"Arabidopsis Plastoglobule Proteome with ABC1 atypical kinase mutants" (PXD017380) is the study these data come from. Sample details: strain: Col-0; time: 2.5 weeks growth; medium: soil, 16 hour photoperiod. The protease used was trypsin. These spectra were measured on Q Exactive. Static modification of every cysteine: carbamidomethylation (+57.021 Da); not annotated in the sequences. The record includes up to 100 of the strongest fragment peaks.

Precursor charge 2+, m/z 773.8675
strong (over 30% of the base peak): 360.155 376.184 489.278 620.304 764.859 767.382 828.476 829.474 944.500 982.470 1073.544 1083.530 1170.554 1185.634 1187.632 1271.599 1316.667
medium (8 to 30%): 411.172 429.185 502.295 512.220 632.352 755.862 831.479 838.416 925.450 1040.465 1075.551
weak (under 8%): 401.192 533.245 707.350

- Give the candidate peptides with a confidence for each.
  QFTSTGSAFMIGDGK (very strong)

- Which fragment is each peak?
  y13 = 1271.599, y10 = 982.470, y12 = 1170.554, precursor-18^2 = 764.859, y4 = 376.184, y6 = 620.304, y7 = 767.382, b3-17 = 360.155, y9 = 925.450, y8 = 838.416, b10-18 = 1040.465

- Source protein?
  Protease Do-like 2, chloroplastic (DEGP2, O82261), residues 139 to 153 (other genes whose proteins hold it: 1).